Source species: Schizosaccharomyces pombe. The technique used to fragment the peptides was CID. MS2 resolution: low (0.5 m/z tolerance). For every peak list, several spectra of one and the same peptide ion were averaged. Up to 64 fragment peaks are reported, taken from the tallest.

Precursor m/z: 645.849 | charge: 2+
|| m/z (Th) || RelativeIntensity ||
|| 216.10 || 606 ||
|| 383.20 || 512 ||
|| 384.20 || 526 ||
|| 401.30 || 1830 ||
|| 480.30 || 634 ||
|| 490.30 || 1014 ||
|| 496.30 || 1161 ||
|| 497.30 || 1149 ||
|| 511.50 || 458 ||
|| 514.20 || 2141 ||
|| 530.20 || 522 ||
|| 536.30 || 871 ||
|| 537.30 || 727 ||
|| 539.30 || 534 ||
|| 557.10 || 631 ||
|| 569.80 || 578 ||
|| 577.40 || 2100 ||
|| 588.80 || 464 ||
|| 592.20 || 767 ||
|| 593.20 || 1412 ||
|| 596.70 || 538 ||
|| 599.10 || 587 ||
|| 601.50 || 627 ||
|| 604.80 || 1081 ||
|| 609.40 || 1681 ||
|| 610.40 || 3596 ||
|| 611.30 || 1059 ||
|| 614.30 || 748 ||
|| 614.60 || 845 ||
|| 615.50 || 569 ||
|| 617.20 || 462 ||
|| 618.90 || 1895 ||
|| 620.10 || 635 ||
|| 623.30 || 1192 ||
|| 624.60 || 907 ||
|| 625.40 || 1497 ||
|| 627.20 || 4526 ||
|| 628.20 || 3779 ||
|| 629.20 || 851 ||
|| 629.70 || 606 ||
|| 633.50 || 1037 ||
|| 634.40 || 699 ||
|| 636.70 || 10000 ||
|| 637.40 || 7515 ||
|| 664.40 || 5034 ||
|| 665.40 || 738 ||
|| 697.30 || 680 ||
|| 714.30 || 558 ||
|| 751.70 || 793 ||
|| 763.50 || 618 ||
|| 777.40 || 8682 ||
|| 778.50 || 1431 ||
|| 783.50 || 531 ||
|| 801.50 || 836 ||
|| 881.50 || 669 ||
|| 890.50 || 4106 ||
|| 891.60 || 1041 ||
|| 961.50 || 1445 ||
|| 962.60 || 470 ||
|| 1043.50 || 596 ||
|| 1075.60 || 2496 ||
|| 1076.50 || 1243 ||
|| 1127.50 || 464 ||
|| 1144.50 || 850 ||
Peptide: NTNAILSSELTK
Conf.: secure, 99%
Molecular formula: C54H95N15O21 | Monoisotopic mass: 1289.6827 Da | Matched intensity: 58% | Bond coverage: 10 of 11 | Protein match: Sporulation-specific protein 15 (spo15, Q10411) | Position in protein: 745-756 | Species: Schizosaccharomyces pombe | Order not shown by the fragments: E9-L10
Peak identities: 490.30 y4, 577.40 y5, 664.40 y6, 777.40 y7, 890.50 y8, 961.50 y9, 1075.60 y10, 588.80 y11++, 216.10 b2, 401.30 b4, 514.20 b5, 627.20 b6, 714.30 b7, 801.50 b8, 1043.50 b10, 1144.50 b11, 383.20 b4-H2O, 384.20 b4-NH3, 496.30 b5-H2O, 609.40 b6-H2O, 697.30 b7-NH3, 783.50 b8-H2O, 1127.50 b11-NH3, 636.70 prec-H2O++, 665.40 y6 M+1, 778.50 y7 M+1, 891.60 y8 M+1, 962.60 y9 M+1, 1076.50 y10 M+1